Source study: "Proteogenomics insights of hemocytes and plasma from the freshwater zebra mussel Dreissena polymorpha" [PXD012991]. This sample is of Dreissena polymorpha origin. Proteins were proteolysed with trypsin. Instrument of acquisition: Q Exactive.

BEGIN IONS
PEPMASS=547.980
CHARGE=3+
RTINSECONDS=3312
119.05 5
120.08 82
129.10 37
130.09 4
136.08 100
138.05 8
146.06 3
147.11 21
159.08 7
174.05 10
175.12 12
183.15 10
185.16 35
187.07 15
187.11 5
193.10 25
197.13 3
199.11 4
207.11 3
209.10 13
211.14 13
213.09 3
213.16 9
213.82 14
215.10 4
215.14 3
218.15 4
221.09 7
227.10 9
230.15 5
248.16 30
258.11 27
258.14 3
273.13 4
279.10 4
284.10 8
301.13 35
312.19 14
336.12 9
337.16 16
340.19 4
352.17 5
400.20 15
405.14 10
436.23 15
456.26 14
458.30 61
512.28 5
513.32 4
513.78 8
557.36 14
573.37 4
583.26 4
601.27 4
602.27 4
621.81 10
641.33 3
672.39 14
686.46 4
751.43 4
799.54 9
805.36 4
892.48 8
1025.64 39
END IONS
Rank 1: LVDAAM(+15.99)PELLANIKK
Conf.: high
PTMs: oxidation on M6
Molecular formula: C73H128N18O22S
Calculated mass: 1640.9171 Da
Bond coverage: 6 of 14
Taxon: Dreissena polymorpha
Precursor neutral mass: 1640.918 Da
Residues whose order the peaks leave open: L1-V2, D3-M6, P7-E8, A11-K14
Assigned peaks:
| m/z | ion |
|---|---|
| 147.11 | y1+ |
| 573.37 | y5+ |
| 686.46 | y6+ |
| 799.54 | y7+ |
| 1025.64 | y9+ |
| 513.32 | y9++ |
| 213.16 | b2+ |
| 129.10 | y1-H2O+ |
| 130.09 | y1-NH3+ |
| 185.16 | a2+ |
Probable co-eluting peptide: YHVNSFGYDVPLTK (3+), giving y2+ 248.16, b2+ 301.13, b3+ 400.20, y4+ 458.30, y5+ 557.36, b5+ 601.27, y6+ 672.39, b7+ 805.36, y8+ 892.48